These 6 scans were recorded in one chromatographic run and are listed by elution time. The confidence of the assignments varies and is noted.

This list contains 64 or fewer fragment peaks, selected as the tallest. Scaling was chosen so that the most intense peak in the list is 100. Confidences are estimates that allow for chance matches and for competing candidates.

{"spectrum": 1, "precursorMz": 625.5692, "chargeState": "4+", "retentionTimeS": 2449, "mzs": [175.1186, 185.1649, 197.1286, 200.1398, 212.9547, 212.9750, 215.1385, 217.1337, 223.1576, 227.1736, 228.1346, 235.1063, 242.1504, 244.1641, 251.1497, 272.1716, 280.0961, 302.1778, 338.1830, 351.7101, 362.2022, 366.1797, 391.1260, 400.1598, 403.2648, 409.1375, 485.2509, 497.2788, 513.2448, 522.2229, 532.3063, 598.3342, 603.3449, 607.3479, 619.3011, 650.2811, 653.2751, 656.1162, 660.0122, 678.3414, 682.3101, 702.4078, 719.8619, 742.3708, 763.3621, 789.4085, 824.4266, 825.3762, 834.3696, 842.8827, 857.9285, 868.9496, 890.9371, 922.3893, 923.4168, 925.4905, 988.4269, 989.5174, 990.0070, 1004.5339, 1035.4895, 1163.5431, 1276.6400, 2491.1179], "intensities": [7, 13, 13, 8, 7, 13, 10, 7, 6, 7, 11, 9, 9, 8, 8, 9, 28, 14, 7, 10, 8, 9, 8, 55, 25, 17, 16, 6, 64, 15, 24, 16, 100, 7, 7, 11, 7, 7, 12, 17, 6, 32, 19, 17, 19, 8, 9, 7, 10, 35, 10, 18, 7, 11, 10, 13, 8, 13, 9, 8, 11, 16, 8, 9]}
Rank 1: C(triox)KEIGAIAQVHAENGDLVAEGAKK (outside chance, 35%)
Observed mass: 2498.248 Da
Interpreted peaks:
- y4, 403.2648
- y5, 532.3063
- y6, 603.3449
- y6++, 302.1778
- y7, 702.4078
- y7++, 351.7101
- y14++, 719.8619
- y17++, 868.9496
- y18++, 925.4905
- y20++, 989.5174
- y20+++, 660.0122
- b2, 280.0961
- b3, 409.1375
- b4, 522.2229
- b6, 650.2811
- b7, 763.3621
- b16++, 842.8827
- y16-H2O++, 824.4266
- b3-H2O, 391.1260
- b16-NH3++, 834.3696
- internal AK, 200.1398
- internal QV, 228.1346
- internal IGA, 242.1504

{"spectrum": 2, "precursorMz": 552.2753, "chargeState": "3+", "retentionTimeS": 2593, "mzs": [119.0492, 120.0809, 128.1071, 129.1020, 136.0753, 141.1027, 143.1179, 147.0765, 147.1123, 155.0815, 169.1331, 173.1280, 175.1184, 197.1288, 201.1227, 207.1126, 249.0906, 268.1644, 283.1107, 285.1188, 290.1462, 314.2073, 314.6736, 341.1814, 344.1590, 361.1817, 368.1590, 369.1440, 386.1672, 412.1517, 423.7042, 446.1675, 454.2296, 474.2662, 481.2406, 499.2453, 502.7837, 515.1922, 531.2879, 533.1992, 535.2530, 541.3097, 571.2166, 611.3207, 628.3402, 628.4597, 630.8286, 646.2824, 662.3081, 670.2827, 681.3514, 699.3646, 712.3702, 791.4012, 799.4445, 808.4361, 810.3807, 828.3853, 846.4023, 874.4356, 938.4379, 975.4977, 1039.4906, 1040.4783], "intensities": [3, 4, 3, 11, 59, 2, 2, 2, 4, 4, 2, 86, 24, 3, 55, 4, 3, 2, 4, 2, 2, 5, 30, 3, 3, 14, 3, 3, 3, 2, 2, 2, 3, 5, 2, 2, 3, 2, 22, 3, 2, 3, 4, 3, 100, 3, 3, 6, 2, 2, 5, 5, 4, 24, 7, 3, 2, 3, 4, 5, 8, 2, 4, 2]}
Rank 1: TVLSGGTTM(ox)YPGIADR (secure, 99%)
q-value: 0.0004
Observed mass: 1653.804 Da
Cleavage: one end was not made by the enzyme
Interpreted peaks:
- y1, 175.1184
- y2, 290.1462
- y3, 361.1817
- y4, 474.2662
- y5, 531.2879
- y6, 628.3402
- y6++, 314.6736
- y7, 791.4012
- y8, 938.4379
- y9, 1039.4906
- b2, 201.1227
- b3, 314.2073
- y3-NH3, 344.1590
- y8-CH4SO, 874.4356
- y13-H2O++, 662.3081
- b8-H2O, 699.3646
- b9-H2O, 846.4023
- a2, 173.1280
- internal PG, 155.0815
- internal TM(ox), 249.0906
- internal PGI, 268.1644
- internal TM(ox)Y, 412.1517
- internal PGIAD, 454.2296
- imm(Y), 136.0753

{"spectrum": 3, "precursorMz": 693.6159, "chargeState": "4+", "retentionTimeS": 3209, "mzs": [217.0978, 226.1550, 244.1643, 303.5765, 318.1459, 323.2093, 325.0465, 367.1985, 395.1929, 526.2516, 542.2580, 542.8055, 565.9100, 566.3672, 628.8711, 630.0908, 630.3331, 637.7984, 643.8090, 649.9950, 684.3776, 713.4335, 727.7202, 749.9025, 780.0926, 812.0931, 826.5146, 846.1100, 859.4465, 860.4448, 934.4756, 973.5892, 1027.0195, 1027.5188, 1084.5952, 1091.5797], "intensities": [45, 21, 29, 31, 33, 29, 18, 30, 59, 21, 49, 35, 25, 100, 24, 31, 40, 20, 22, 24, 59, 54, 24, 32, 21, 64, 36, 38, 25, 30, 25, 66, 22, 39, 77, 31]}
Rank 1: FSTPGVKGEGPDVDVSLPKGDVSISGPK picked at isotope +2 (probable, 90%)
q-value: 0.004
Protein match: AHNAK nucleoprotein (AHNAK, A0A3Q1NE82)
Location: 638-665
Taxon: Bos taurus
Observed mass: 2770.434 Da (M+2 peak)
Interpreted peaks:
- y2, 244.1643
- y9, 859.4465
- y11, 1084.5952
- y11++, 542.8055
- y15++, 749.9025
- y21++, 1027.0195
- y22+++, 727.7202
- y25+++, 812.0931
- y2-H2O, 226.1550
- b2-H2O, 217.0978
- b3-H2O, 318.1459
- internal PDVDV, 526.2516
- y9 isotope, 860.4448
- y21++ isotope, 1027.5188

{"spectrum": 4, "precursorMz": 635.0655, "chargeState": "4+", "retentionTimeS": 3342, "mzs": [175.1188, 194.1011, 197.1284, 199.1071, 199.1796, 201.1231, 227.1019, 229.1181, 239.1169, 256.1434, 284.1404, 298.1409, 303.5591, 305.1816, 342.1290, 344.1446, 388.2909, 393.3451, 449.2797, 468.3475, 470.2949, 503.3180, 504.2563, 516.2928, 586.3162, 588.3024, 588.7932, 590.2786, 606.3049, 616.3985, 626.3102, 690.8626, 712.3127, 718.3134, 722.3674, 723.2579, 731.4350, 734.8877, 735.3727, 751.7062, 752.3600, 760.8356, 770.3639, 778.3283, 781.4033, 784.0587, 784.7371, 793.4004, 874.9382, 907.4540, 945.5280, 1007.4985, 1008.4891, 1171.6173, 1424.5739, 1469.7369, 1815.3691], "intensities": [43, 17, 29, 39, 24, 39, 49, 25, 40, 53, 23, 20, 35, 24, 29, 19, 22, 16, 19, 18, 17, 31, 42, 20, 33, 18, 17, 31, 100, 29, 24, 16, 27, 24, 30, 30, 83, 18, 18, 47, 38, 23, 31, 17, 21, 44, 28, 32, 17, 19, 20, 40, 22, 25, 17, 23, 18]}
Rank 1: WPPEDDISKPEAPEDVDLDLKK picked at isotope +1 (probable, 90%)
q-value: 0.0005
Protein match: LIM domain and actin binding 1 (LIMA1, A0A3Q1MSV9)
Location: 608-629
Taxon: Bos taurus
Observed mass: 2536.233 Da (M+1 peak)
Interpreted peaks:
- y3, 388.2909
- y4, 503.3180
- y5, 616.3985
- y6, 731.4350
- y8, 945.5280
- y10, 1171.6173
- y10++, 586.3162
- y13++, 734.8877
- y20+++, 751.7062
- y21+++, 784.0587
- b2, 284.1404
- a2, 256.1434
- internal PEA, 298.1409
- internal PED, 342.1290
- internal DDI, 344.1446
- internal LDLK, 470.2949

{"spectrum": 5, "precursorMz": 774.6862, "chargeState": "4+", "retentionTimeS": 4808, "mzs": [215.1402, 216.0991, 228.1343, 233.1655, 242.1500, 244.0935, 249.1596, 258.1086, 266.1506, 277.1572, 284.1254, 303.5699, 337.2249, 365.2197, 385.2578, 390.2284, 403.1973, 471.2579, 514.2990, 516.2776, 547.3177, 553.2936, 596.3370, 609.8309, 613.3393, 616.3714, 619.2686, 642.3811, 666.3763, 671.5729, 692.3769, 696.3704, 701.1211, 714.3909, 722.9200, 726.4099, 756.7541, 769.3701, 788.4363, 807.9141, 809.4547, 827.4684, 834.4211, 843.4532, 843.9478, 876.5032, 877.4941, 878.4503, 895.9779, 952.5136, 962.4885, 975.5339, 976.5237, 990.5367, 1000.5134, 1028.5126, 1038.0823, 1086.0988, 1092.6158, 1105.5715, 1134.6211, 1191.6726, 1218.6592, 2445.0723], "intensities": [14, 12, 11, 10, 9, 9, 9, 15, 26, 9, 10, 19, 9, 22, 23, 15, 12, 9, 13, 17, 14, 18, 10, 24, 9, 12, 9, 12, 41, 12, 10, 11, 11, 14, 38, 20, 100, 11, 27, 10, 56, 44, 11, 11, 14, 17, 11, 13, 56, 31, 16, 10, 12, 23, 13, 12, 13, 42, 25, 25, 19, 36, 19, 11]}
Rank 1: LPAFSPLTPPAVISQMLLLDNPHKEPIR picked at isotope +1 (secure, 98%)
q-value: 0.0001
Protein match: Golgi associated, gamma adaptin ear containing, ARF binding protein 2 (GGA2, F1MKY0)
Location: 557-584
Taxon: Bos taurus
Observed mass: 3094.716 Da (M+1 peak)
Interpreted peaks:
- y3, 385.2578
- y4, 514.2990
- y5, 642.3811
- y6++, 390.2284
- y7, 876.5032
- y8, 990.5367
- y9, 1105.5715
- y9++, 553.2936
- y10, 1218.6592
- y10++, 609.8309
- y11++, 666.3763
- y12++, 722.9200
- y13++, 788.4363
- y15++, 895.9779
- y16++, 952.5136
- y19++, 1086.0988
- y20++, 1134.6211
- y20+++, 756.7541
- b5, 516.2776
- b6, 613.3393
- b7, 726.4099
- b8, 827.4684
- b11, 1092.6158
- b12, 1191.6726
- y12-NH3++, 714.3909
- y14-H2O++, 843.4532
- y14-NH3++, 843.9478
- b8-H2O, 809.4547
- internal LT, 215.1402
- internal SQ, 216.0991
- internal PPA, 266.1506
- internal PPAV, 365.2197
- internal PAFS, 403.1973
- internal PAVISQ, 596.3370

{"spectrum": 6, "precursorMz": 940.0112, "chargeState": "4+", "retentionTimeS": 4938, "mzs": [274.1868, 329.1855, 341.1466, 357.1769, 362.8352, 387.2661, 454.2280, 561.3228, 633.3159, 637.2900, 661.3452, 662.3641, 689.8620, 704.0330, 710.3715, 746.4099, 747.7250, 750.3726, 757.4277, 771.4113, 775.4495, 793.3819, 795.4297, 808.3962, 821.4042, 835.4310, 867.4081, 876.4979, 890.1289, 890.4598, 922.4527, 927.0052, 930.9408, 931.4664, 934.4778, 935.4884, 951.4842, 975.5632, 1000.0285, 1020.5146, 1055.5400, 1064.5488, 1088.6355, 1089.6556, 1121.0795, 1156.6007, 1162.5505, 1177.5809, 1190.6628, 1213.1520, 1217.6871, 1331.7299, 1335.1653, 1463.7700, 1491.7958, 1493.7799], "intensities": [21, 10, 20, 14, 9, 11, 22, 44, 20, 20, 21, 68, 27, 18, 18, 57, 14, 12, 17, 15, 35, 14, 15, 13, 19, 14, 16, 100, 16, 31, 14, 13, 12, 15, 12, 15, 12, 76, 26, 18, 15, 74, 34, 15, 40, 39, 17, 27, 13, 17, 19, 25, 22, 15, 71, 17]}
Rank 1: DLGNTFRPQVHLLPPPSEELALNELVTLTC(pam)LVR picked at isotope +1 (secure, 98%)
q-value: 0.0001
Observed mass: 3756.016 Da (M+1 peak)
Interpreted peaks:
- y2, 274.1868
- y3, 387.2661
- y4, 561.3228
- y5, 662.3641
- y6, 775.4495
- y7, 876.4979
- y8, 975.5632
- y9, 1088.6355
- y10, 1217.6871
- y11, 1331.7299
- b11++, 633.3159
- b12++, 689.8620
- b13, 1491.7958
- b13++, 746.4099
- b17++, 935.4884
- b18++, 1000.0285
- b19++, 1064.5488
- b20++, 1121.0795
- b20+++, 747.7250
- b21++, 1156.6007
- b21+++, 771.4113
- b22++, 1213.1520
- b24+++, 890.1289
- y6-H2O, 757.4277
- b17-NH3++, 927.0052
- b19-H2O++, 1055.5400
- internal LNE, 357.1769
- b24+++ isotope, 890.4598

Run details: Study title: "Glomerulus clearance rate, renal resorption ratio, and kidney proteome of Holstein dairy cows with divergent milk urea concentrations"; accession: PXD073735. Sample source (organism): Bos taurus. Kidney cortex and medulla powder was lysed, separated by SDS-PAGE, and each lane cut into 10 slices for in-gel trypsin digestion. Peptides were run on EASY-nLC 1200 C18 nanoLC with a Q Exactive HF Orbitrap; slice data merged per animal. The sample: strain: German Holstein; material: kidney cortex and medulla; medium: total mixed ration, 15% crude protein. The protein sample was treated with trypsin for digestion. What were the spectra measured on? Q Exactive HF.